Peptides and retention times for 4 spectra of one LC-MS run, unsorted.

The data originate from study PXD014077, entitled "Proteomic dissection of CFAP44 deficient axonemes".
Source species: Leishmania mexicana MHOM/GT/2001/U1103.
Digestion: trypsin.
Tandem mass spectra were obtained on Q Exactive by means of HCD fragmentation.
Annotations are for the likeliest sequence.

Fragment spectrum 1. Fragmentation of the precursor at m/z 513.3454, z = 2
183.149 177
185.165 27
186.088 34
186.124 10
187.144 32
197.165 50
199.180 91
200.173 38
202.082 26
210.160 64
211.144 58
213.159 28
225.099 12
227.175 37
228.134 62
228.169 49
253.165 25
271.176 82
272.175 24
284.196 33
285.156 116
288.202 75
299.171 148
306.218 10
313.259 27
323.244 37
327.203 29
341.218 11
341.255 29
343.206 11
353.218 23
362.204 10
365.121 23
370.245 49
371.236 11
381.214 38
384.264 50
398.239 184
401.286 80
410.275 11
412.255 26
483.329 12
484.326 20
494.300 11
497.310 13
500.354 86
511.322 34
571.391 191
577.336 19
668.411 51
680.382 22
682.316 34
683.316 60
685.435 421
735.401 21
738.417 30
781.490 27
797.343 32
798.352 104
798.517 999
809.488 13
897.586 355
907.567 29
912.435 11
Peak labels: 185.165: internal VL-CO; 186.088: internal NA; 199.180: internal II-CO; 200.173: a2; 210.160: b2-H2O; 211.144: b2-NH3; 213.159: internal VL; 227.175: internal II; 228.134: internal LN; 228.169: b2; 271.176: y2-NH3; 284.196: internal AVI; 285.156: internal NAV; 288.202: y2; 299.171: internal LNA; 313.259: a3; 323.244: b3-H2O; 327.203: internal VLN; 341.255: b3; 384.264: y3-NH3; 398.239: internal VLNA; 401.286: y3; 483.329: y4-NH3; 500.354: y4; 571.391: y5; 668.411: y6-NH3; 685.435: y6; 781.490: y7-NH3; 798.517: y7; 897.586: y8
Candidate sequences:
#1 KVLNAVIIR, high, 99%
Elution time: 35.3 minutes

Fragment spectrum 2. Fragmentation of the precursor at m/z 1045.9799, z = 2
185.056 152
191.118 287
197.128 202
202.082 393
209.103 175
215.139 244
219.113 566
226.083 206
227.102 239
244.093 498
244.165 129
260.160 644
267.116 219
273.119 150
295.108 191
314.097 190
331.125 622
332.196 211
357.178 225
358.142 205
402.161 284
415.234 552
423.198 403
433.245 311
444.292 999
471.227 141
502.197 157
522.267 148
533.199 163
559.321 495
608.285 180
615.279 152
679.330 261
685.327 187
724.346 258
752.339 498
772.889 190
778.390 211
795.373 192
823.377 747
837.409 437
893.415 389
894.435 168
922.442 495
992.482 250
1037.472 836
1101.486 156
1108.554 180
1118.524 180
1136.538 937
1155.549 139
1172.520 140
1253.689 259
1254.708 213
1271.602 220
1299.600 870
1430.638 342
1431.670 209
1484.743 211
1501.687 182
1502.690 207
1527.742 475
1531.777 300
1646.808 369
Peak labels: 260.160: y2; 273.119: internal ASN; 331.125: internal SNE; 357.178: internal NEL; 358.142: internal PEM; 402.161: internal ASNE; 423.198: internal HAVD; 471.227: internal PEML; 502.197: b5; 608.285: internal PEMLH; 615.279: b6; 724.346: a7; 752.339: b7; 823.377: b8; 922.442: b9; 1037.472: b10; 1118.524: b11-H2O; 1136.538: b11; 1271.602: a12; 1299.600: b12; 1430.638: b13; 1501.687: b14; 1502.690: b14 13C
Candidate sequences:
#1 GSPEMLHAVDVYMASNELQ, high, 99%
Probably co-isolated: AFITIPPLREDYDDAVVR, 2+, precursor 1045.55. Ions: 219.113: b2; 332.196: b3; 433.245: b4; 444.292: y4; 559.321: y5; 837.409: y7; 1253.689: b11; 1531.777: b13; 1646.808: b14
Elution time: 64.1 minutes

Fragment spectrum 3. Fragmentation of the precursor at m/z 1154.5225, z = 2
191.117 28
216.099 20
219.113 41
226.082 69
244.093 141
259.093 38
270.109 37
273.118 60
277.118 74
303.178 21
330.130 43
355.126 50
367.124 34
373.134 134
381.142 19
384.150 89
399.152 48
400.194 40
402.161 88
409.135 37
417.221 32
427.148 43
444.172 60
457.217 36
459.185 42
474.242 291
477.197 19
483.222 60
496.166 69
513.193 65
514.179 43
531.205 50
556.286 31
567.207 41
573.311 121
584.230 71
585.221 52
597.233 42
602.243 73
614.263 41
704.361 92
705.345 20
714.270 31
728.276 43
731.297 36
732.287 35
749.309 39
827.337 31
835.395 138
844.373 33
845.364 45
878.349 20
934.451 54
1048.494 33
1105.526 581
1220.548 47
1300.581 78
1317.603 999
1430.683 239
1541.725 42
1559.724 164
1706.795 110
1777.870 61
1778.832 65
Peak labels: 191.117: internal AF-CO; 216.099: internal NE-CO; 219.113: internal AF; 226.082: internal NE-H2O; 244.093: internal NE; 259.093: internal EE; 270.109: internal PDG; 273.118: b3; 277.118: internal FE; 303.178: y2; 330.130: internal EEA; 355.126: internal NEE-H2O; 373.134: internal NEE; 384.150: b4-H2O; 400.194: y3-NH3; 402.161: b4; 417.221: y3; 444.172: internal ANEE; 457.217: y4-NH3; 474.242: y4; 477.197: internal EEAF; 483.222: internal PDGNV; 513.193: b5-H2O; 514.179: b5-NH3; 531.205: b5; 556.286: y5-NH3; 573.311: y5; 584.230: b6-H2O; 585.221: b6-NH3; 602.243: b6; 614.263: internal PDGNVM; 704.361: y6; 731.297: b7-H2O; 732.287: b7-NH3; 749.309: b7; 835.395: y7; 878.349: b8; 934.451: y8; 1048.494: y9; 1105.526: y10; 1220.548: y11; 1300.581: y12-NH3; 1317.603: y12; 1430.683: y13; 1541.725: y14-H2O; 1559.724: y14; 1706.795: y15
Candidate sequences:
#1 SANEEAFELPDGNVMMVGNQR, high, 99%
Elution time: 61.0 minutes

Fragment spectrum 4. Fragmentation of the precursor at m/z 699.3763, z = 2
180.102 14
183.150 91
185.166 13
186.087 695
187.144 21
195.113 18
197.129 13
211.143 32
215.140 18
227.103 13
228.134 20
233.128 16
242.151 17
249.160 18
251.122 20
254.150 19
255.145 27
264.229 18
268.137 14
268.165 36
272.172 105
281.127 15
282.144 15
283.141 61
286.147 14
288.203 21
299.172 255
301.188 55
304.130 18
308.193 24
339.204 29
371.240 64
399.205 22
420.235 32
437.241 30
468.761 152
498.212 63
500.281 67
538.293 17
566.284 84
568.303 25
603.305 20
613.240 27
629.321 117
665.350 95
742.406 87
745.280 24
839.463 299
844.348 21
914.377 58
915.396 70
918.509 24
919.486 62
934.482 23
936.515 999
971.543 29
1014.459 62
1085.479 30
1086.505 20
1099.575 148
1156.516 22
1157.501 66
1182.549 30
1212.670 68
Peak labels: 183.150: internal PI-CO; 186.087: b2; 195.113: internal PP; 197.129: internal VP; 211.143: internal PI; 242.151: internal QL; 255.145: y2-NH3; 272.172: y2; 282.144: b3-NH3; 299.172: b3; 371.240: y3; 420.235: y7++; 437.241: internal PPIE; 468.761: y8++; 500.281: y4; 566.284: internal PPIEE; 629.321: y5; 665.350: internal PPIEEV; 742.406: y6; 839.463: y7; 918.509: y8-H2O; 919.486: y8-NH3; 936.515: y8; 1099.575: y9; 1212.670: y10
Candidate sequences:
#1 GQLYPPIEEVPR, high, 99%
Elution time: 50.7 minutes